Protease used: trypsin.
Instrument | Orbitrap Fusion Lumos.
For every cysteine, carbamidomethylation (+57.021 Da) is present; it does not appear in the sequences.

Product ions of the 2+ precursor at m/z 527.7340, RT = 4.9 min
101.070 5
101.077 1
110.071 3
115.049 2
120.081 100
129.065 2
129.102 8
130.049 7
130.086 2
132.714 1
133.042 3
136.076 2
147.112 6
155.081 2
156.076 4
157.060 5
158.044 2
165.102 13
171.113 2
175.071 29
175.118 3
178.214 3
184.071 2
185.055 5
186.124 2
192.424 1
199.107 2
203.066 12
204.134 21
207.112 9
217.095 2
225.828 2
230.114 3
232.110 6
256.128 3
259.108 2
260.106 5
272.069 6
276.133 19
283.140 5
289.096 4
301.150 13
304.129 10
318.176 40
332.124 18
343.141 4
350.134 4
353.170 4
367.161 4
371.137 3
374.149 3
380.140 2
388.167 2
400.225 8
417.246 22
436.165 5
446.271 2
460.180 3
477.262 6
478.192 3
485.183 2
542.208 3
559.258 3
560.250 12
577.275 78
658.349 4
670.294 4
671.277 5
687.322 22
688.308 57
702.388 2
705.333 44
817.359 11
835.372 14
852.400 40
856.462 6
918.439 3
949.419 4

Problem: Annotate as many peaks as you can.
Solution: 147.112: y1 | 204.134: y2 | 318.176: y3 | 417.246: y4 | 577.275: y5 | 705.333: y6 | 353.170: y6^2 | 852.400: y7 | 203.066: b2 | 350.134: b3 | 478.192: b4 | 129.102: y1-18 | 130.086: y1-17 | 186.124: y2-18 | 301.150: y3-17 | 560.250: y5-17 | 688.308: y6-17 | 835.372: y7-17 | 185.055: b2-18 | 332.124: b3-18 | 460.180: b4-18 | 175.071: a2 | 232.110: int CV-28 | 260.106: int CV | 276.133: int FQ | 289.096: int QC | 374.149: int CVN | 388.167: int QCV | 436.165: int FQC | 101.070: imm Q | 120.081: imm F | 133.042: imm C(cam)

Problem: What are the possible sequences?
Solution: DSFQCVNGK, 99%